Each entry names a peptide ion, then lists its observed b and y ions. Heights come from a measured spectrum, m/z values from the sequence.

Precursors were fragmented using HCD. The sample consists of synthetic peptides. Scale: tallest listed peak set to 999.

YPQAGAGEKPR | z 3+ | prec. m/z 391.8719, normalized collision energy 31
-----
• 175.119: 187 [y1]
• 200.637: 37 [y3²⁺]
• 261.123: 75 [b2]
• 272.172: 824 [y2]
• 293.669: 250 [y5²⁺]
• 329.188: 237 [y6²⁺]
• 357.698: 462 [y7²⁺]
• 389.182: 25 [b3]
• 393.217: 612 [y8²⁺]
• 400.267: 450 [y3]
• 457.246: 250 [y9²⁺]
• 505.773: 325 [y10²⁺]
• 517.241: 25 [b5]
• 529.309: 150 [y4]
• 586.331: 612 [y5]
• 657.368: 187 [y6]
• 714.389: 737 [y7]
• 785.426: 999 [y8]
• 913.485: 212 [y9]
-----

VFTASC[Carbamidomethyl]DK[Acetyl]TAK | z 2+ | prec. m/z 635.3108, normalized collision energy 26
-----
• 147.113: 30 [y1]
• 218.150: 30 [y2]
• 247.144: 400 [b2]
• 319.198: 50 [y3]
• 348.192: 140 [b3]
• 419.229: 20 [b4]
• 426.200: 60 [y7²⁺]
• 461.719: 40 [y8²⁺]
• 489.303: 40 [y4]
• 512.242: 190 [y9²⁺]
• 585.777: 120 [y10²⁺]
• 604.330: 70 [y5]
• 764.361: 160 [y6]
• 851.393: 579 [y7]
• 922.430: 410 [y8]
• 1023.478: 999 [y9]
• 1170.546: 60 [y10]
-----

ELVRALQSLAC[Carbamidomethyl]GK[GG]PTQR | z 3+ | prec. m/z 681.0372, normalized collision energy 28
-----
• 175.119: 50 [y1]
• 243.134: 40 [b2]
• 372.212: 40 [y5²⁺]
• 400.722: 50 [y6²⁺]
• 404.225: 40 [y3]
• 405.745: 60 [b7²⁺]
• 449.261: 200 [b8²⁺]
• 480.738: 310 [y7²⁺]
• 498.303: 30 [b4]
• 501.278: 999 [y4]
• 505.803: 60 [b9²⁺]
• 516.256: 170 [y8²⁺]
• 541.322: 70 [b10²⁺]
• 572.798: 50 [y9²⁺]
• 616.314: 80 [y10²⁺]
• 682.425: 110 [b6]
• 743.416: 90 [y5]
• 770.917: 140 [b13²⁺]
• 800.437: 539 [y6]
• 810.483: 190 [b7]
• 819.443: 30 [b14²⁺]
• 897.515: 460 [b8]
• 899.989: 40 [y15²⁺]
• 960.468: 609 [y7]
• 1010.599: 270 [b9]
• 1031.505: 519 [y8]
• 1081.636: 430 [b10]
• 1144.589: 50 [y9]
• 1231.621: 60 [y10]
• 1241.667: 90 [b11]
• 1298.688: 50 [b12]
-----